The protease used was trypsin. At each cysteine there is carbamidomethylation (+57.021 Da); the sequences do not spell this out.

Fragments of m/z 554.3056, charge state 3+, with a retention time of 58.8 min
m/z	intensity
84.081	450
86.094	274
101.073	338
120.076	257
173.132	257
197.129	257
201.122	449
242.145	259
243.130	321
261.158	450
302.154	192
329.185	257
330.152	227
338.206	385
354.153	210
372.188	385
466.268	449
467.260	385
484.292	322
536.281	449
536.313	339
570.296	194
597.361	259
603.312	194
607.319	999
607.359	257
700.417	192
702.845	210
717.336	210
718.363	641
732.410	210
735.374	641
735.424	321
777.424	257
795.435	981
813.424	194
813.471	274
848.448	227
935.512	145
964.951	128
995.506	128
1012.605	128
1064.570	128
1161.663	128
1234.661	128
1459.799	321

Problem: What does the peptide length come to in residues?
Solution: Residue count: 14.

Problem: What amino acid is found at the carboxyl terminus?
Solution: K (lysine).

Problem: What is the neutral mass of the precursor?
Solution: Computed: 1659.895 Da. Method: (m/z − 1.00728) × 3.

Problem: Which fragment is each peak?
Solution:
261.158,y2 +NK
536.281,y4 +FQ
607.319,y5 +A
735.374,y6 +Q
848.448,y7 +L
935.512,y8 +S
1064.570,y9 +E
242.145,b2 +QL
484.292,b4 +IE
597.361,b5 +L
813.424,b7 +ES
372.188,y3-17
718.363,y6-17
338.206,b3-17
466.268,b4-18
467.260,b4-17
795.435,b7-18
101.073,a1
173.132,int SL-28
201.122,int SL
243.130,int IE
329.185,int SLQ
84.081,K-17 immonium
86.094,L/I immonium

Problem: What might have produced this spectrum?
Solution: QLIELESLQAFQNK
Probability correct: 99%

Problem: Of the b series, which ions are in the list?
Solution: b2, b4, b5 and b7.

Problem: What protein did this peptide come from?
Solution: Serine--tRNA ligase (serS, A0A1A9HGB8, Helicobacter pylori), residues 42 to 55.